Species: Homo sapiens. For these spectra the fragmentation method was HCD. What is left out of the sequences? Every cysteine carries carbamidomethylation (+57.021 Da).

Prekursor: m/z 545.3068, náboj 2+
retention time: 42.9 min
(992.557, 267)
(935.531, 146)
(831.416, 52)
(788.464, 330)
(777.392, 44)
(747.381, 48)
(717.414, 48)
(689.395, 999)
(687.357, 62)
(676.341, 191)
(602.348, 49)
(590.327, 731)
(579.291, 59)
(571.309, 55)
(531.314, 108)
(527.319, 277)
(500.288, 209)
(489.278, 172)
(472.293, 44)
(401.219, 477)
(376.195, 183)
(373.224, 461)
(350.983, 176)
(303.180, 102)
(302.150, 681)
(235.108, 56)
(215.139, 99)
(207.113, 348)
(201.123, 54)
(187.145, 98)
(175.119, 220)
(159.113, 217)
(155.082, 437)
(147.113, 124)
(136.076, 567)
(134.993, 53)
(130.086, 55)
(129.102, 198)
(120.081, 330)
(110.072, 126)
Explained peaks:
- 689.40: y6+
- 590.33: y5+
- 302.15: b3+
- 401.22: b4+
- 373.22: a4+
- 155.08: b2+
- 788.46: y7+
- 120.08: F immonium
- 992.56: y9+
- 175.12: y1+
- 500.29: b5+
- 376.20: y3+
- 489.28: y4+
- 935.53: y8+
- 215.14: internal TL
- 187.15: internal TL-CO
- 201.12: internal VT
- 472.29: a5+
Proposed peptide: PGFVVTLSNR (confidence 99%)
Chemical formula: C49H80N14O14 | Calculated mass: 1088.5978 Da | Precursor error: +1.1 ppm | Explained intensity: 66% | Bond coverage: 8 of 9 | Protein match: Ubiquitin carboxyl-terminal hydrolase 7 (USP7, Q93009) | Residues: 807-816 | Species: Homo sapiens | Order taken from the database: S8-N9